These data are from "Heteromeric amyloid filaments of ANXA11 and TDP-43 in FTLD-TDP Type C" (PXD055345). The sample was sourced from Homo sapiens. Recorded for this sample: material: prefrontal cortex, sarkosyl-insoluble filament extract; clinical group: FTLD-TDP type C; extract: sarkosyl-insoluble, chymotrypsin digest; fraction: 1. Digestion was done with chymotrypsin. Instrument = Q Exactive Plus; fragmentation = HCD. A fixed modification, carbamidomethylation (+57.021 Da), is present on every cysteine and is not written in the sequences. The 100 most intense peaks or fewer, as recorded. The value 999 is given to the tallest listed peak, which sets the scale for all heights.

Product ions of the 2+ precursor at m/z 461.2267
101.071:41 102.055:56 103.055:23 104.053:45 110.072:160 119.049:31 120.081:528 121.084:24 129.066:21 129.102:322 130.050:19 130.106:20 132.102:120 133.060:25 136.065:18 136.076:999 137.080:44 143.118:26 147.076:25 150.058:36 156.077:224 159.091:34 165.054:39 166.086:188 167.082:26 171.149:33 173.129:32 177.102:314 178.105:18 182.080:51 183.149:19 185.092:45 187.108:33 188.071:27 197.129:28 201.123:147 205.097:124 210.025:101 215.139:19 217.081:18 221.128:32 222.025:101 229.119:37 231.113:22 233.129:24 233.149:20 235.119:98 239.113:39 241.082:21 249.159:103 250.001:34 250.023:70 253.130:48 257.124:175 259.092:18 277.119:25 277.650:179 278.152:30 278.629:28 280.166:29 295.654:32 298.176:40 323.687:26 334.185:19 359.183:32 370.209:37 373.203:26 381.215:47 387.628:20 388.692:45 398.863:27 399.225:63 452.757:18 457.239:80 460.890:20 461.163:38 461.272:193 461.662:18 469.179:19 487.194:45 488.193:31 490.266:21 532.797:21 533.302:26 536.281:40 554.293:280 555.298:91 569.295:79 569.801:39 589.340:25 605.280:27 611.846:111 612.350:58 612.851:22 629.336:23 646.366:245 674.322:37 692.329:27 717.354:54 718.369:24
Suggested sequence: GFYPSITH
Reliability: confident
Runners-up: -
PTMs: none | Formula: C44H60N10O12 | Calculated mass: 920.4392 Da | Precursor mass error: -0.4 ppm | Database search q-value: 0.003 | Protein: NADH-ubiquinone oxidoreductase chain 5 (MT-ND5, P03915) | Species: Homo sapiens | Precursor neutral mass: 920.439 Da
Assignments:
136.076,Y immonium
120.081,F immonium
177.102,a2
554.293,y5
156.077,y1
277.650,y5 2+
257.124,y2
110.072,H immonium
201.123,int. SI
205.097,b2
555.298,y5 13C
457.239,y4
399.225,int. PSIT
717.354,y6
185.092,int. PS
137.080,Y immonium 13C
298.176,int. PSI
536.281,y5-H2O
239.113,y2-H2O
370.209,y3
173.129,int. SI-CO
359.183,y6 2+
278.152,y5 2+ 13C
280.166,int. PSI-H2O
197.129,int. IT-H2O
167.082,int. PS-H2O
121.084,F immonium 13C
215.139,int. IT
178.105,a2 13C